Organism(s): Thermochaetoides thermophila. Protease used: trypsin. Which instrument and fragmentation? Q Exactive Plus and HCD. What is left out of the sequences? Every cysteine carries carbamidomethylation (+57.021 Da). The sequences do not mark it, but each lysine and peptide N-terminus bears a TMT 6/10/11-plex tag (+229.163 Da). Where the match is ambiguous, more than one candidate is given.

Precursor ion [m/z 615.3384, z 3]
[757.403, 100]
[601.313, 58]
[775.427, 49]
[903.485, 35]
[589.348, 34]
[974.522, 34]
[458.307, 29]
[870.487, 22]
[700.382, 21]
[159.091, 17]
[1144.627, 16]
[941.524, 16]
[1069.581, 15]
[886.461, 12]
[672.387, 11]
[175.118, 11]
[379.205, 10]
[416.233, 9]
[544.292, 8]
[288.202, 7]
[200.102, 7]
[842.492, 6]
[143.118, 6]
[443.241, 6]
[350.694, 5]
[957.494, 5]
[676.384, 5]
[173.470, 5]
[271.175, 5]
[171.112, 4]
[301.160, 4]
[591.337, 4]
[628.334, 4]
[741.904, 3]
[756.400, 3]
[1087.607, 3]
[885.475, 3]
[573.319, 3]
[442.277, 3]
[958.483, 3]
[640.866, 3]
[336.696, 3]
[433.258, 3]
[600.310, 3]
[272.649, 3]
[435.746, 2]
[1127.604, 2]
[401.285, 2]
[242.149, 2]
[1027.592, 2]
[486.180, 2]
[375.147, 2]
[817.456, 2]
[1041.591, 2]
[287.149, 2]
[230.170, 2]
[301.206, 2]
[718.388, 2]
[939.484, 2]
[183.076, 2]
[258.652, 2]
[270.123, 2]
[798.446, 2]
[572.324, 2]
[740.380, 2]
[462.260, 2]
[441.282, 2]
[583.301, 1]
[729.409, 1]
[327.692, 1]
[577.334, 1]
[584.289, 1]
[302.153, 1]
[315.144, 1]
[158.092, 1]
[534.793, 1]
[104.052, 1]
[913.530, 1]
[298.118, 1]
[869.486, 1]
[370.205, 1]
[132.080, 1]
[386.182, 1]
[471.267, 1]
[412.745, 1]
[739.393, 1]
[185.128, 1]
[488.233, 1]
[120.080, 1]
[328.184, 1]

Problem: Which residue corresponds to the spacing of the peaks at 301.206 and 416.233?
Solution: They sit 115.027 apart, and that matches aspartate (D) (residue mass 115.027).

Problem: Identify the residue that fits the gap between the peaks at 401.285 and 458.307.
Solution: A residue mass of 57.021, that of glycine (G), matches the observed gap of 57.022.

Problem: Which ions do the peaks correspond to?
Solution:
ion	m/z
y1+ +R	175.118
y2+ +L	288.202
y3+ +I	401.285
y4+ +G	458.307
y5+ +M	589.348
y6+ +W	775.427
y7+ +Q	903.485
y8+ +A	974.522
y9+ +L	1087.607
y10+ +G	1144.627
b1+ +A	301.206
b2+ +D	416.233
b3+ +Q	544.292
b4+ +G	601.313
b5+ +V	700.382
b6+ +G	757.403
b7+ +L	870.487
b8+ +A	941.524
b9+ +Q	1069.581
y1-NH3+	158.092
y2-NH3+	271.175
y4-NH3+	441.282
y5-NH3+	572.324
y7-NH3+	886.461
y8-NH3+	957.494
y10-NH3+	1127.604
b4-H2O+	583.301
b4-NH3+	584.289
b6-H2O+	739.393
b6-NH3+	740.380
a4+	573.319
a5+	672.387
a6+	729.409
a7+	842.492
a8+	913.530
a9+	1041.591
int. GL-CO	143.118
int. GL	171.112
int. LA	185.128
int. AQ	200.102
int. GLA	242.149
int. QW-CO	287.149
int. MGI	302.153
int. QW	315.144
int. GLAQ	370.205
int. WMG	375.147
int. AQW	386.182
int. WMGI	488.233
imm. M	104.052
imm. W	159.091
cleaved tag	230.170

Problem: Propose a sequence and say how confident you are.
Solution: ADQGVGLAQWMGILR [high, 99%]

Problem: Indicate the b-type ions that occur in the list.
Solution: b1, b2, b3, b4, b5, b6, b7, b8 and b9.